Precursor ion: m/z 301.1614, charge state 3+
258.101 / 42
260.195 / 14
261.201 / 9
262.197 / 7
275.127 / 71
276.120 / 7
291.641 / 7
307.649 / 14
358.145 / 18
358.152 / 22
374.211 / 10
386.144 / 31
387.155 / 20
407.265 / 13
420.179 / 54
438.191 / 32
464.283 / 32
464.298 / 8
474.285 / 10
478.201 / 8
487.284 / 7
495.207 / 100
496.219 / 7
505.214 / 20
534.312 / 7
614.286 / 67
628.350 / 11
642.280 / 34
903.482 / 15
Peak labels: 260.195: y2; 275.127: b2; 358.152: HYG internal; 407.265: y3; 420.179: b3-H2O; 438.191: b3; 464.283: y4; 495.207: b4; 614.286: a5; 642.280: b5
Interpretation: HHYGFIK
Reliability: fairly high, 90%
Also possible: none close
Mods: none; Theoretical neutral mass: 900.4606 Da; Mass error: +1.9 ppm; Bonds covered: 4 of 6; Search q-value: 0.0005; Measured neutral mass: 900.462 Da

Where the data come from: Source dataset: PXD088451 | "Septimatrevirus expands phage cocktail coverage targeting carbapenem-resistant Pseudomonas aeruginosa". Proteolysis was carried out with trypsin. The instrument used was timsTOF HT.